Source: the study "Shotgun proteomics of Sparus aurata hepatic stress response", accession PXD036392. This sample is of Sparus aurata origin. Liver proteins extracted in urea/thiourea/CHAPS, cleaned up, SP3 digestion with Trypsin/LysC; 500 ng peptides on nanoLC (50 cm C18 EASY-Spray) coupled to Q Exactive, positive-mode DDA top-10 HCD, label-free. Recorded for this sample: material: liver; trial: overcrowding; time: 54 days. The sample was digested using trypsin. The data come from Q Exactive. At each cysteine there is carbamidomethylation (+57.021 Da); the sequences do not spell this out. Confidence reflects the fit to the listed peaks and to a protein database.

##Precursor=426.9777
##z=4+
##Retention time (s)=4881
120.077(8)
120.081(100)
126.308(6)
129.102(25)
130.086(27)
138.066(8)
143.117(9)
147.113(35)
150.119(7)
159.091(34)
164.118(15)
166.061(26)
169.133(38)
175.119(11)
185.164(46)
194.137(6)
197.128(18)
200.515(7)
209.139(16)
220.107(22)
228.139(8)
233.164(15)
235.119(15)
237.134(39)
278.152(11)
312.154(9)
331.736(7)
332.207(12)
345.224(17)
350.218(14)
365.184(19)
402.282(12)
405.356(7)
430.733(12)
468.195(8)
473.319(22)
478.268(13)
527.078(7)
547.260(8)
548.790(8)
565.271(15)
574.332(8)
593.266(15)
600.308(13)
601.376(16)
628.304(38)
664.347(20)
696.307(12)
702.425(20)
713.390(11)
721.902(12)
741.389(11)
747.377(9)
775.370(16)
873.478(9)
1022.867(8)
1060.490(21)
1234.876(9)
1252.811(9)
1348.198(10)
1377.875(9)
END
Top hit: VLVHPVDGSHWLSMK
Probability correct: 90%
Other possibilities: none in contention
Modifications: none
Chemical formula: C78H121N21O20S
Backbone bonds with an ion: 6 of 14
Species: Sparus aurata
Neutral mass: 1703.882 Da
Residues whose order the peaks leave open: V1-V6, D7-H10
Assigned peaks:
147.113  y1
278.152  y2
365.184  y3
478.268  y4
664.347  y5
1060.490  y9
129.102  y1-H2O
130.086  y1-NH3
185.164  a2
312.154  PVD internal
350.218  LVH internal
468.195  GSHW internal
593.266  PVDGSH internal
159.091  immonium W